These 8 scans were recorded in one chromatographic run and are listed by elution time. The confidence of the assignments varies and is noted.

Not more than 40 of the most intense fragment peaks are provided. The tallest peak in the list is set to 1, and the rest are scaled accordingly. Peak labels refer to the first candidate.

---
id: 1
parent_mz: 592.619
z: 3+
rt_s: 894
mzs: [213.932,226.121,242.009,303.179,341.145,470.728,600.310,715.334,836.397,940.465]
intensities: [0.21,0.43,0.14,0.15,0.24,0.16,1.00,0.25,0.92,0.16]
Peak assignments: int. PQ = 226.121 | y3 = 303.179 | int. PQD = 341.145 | y9^2 = 470.728 | y6 = 600.310 | y7 = 715.334 | b7 = 836.397 | y9 = 940.465
Leading candidate: NTERTPHPQDPAEGAR 90%
Explained intensity: 90%

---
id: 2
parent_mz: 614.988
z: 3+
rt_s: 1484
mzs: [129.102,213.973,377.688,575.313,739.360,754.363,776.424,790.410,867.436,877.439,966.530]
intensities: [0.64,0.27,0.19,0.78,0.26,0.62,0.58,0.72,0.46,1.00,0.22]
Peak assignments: y1-H2O = 129.102 | b8^2 = 377.688 | y6 = 575.313 | b8 = 754.363 | y9 = 790.410 | b9 = 867.436 | y10 = 877.439 | b10 = 966.530
Leading candidate: KTMGHAGAIVSGSAGTAQAK 90%
Explained intensity: 81%

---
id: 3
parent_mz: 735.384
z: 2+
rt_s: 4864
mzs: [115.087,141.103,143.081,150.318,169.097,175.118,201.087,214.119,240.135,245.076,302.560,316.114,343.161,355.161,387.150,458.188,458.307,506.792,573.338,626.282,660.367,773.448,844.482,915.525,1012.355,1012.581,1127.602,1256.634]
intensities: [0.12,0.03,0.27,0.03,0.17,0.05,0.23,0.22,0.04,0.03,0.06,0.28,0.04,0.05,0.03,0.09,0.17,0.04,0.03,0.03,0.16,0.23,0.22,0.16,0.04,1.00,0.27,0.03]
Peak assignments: no assignments
Leading candidate: no reliable match

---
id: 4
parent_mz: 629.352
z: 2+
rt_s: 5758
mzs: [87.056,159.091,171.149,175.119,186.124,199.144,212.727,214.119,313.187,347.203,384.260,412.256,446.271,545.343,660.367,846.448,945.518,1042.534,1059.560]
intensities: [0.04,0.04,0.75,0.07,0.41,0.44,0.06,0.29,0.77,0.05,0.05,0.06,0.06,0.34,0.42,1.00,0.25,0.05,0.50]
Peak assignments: imm. N = 87.056 | imm. W = 159.091 | a2 = 171.149 | int. VN-CO = 186.124 | b2 = 199.144 | int. VN = 214.119 | b3 = 313.187 | y3 = 347.203 | a4 = 384.260 | b4 = 412.256 | y4 = 446.271 | y5 = 545.343 | y6 = 660.367 | y7 = 846.448 | y8 = 945.518 | y9-NH3 = 1042.534 | y9 = 1059.560
Leading candidate: VVNVWDVVSAR[+14.0157] 60%

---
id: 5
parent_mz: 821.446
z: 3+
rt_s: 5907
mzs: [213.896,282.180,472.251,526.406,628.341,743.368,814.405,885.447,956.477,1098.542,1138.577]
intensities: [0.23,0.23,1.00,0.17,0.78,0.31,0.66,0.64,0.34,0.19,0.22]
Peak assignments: b3-H2O = 282.180 | y4 = 472.251 | y6 = 628.341 | y7 = 743.368 | y8 = 814.405 | y9 = 885.447 | y10 = 956.477 | b12 = 1138.577
Leading candidate: VTVVGNPANTNALIAAAAADGVPAER 90%
Explained intensity: 88%

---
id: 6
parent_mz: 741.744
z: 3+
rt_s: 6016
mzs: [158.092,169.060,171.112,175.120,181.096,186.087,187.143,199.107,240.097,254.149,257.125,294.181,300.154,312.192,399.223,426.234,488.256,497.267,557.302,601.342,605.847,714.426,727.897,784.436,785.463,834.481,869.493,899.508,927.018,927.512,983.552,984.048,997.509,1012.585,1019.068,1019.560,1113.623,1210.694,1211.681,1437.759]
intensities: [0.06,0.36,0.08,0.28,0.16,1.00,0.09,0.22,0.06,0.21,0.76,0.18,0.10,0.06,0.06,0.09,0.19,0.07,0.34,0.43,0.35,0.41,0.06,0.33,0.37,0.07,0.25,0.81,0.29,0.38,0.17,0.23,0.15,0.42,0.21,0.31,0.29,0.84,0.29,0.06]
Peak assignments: a2 = 158.092 | b2-NH3 = 169.060 | int. AV = 171.112 | y1 = 175.120 | b2 = 186.087 | b3-NH3 = 240.097 | b3 = 257.125 | int. ALD = 300.154 | int. LDAV = 399.223 | y9^2 = 557.302 | y12^2 = 727.897 | y13^2 = 784.436 | y15^2 = 869.493 | y16^2 = 927.018 | y16^2 isotope = 927.512 | y17^2 = 983.552 | y17^2 isotope = 984.048 | y8-NH3 = 997.509 | y18^2 = 1019.068 | y9 = 1113.623 | y12-NH3 = 1437.759
Leading candidate: GQALDAVILLDVPREESLQR isolated at M+1 90%
Explained intensity: 50%

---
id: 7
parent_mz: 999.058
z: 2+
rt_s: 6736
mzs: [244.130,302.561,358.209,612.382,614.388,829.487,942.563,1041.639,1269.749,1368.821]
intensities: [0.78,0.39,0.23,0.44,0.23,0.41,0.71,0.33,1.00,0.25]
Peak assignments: b3 = 244.130 | y3 = 358.209 | y8 = 829.487 | y9 = 942.563 | y10 = 1041.639 | y12 = 1269.749 | y13 = 1368.821
Leading candidate: SGVAADQVDLVIVATISNPK 90%
Explained intensity: 78%

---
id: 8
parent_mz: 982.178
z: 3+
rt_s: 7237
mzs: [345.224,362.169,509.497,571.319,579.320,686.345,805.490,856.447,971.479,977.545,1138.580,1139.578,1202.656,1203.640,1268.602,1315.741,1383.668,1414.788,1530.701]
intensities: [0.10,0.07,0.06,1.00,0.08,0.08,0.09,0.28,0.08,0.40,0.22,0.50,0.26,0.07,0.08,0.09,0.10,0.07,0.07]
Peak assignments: y3 = 345.224 | int. VFD = 362.169 | y5 = 571.319 | b6 = 579.320 | y6 = 686.345 | b8 = 805.490 | y8 = 856.447 | y9 = 971.479 | b10 = 977.545 | y11 = 1139.578 | b13 = 1202.656 | y12 = 1268.602 | b14 = 1315.741 | b15 = 1414.788 | y14 = 1530.701
Leading candidate: LSVAHALLGDPGALVFDEPAN[+0.9840]GLDPEGIR 90%
Explained intensity: 88%

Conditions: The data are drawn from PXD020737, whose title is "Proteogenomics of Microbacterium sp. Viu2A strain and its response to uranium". Source species: Microbacterium sp. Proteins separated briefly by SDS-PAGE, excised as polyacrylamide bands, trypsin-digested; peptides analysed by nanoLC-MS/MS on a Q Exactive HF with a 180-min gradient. Conditions of this sample: strain: Viu2A. enzyme=trypsin. Acquisition was done on Q Exactive HF.